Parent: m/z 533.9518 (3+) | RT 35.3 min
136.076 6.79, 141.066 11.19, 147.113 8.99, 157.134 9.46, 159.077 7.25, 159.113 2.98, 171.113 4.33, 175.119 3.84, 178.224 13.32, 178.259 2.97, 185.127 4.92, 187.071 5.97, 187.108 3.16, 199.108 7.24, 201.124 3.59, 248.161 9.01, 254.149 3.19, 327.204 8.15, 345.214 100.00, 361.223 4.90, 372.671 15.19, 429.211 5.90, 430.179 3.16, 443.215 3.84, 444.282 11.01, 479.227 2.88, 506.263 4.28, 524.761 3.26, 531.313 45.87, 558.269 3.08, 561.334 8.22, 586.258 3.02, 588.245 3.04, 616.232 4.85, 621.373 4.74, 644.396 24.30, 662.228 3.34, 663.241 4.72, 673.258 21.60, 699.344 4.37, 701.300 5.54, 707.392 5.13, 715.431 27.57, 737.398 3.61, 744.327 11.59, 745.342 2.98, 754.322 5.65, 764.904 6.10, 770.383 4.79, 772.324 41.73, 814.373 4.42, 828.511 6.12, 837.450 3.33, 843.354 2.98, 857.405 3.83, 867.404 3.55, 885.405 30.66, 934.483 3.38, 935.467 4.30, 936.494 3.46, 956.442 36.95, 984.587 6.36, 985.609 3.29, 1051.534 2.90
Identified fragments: 136.076 [imm(Y)], 147.113 [y1+], 157.134 [internal LA-CO], 159.077 [a2+], 159.113 [internal SV-CO], 171.113 [internal PT-CO], 185.127 [internal LA], 187.071 [b2+], 187.108 [internal SV], 199.108 [internal PT], 201.124 [internal IS], 248.161 [y2+], 327.204 [y3-H2O+], 345.214 [y3+], 443.215 [b8++], 444.282 [y4+], 531.313 [y5+], 561.334 [y11++], 616.232 [b5+], 644.396 [y6+], 673.258 [b6+], 707.392 [y13++], 715.431 [y7+], 744.327 [a7+], 754.322 [b7-H2O+], 764.904 [y14++], 772.324 [b7+], 828.511 [y8+], 867.404 [b8-H2O+], 885.405 [b8+], 956.442 [b9+], 1051.534 [b10-H2O+]
Proposed sequence: ADYEHGVLAISVPTK (prob. 0.99)
Calculated mass: 1598.8304 Da | Matched intensity: 76% | Stretches of unproven order: Y3-E4

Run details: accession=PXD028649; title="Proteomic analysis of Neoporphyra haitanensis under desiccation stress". Sample: Pyropia haitanensis. The sample: material: thalli; treatment: desiccation to 5% relative water content. Proteins were digested with trypsin. MS/MS on Orbitrap Fusion Lumos, fragmentation by HCD.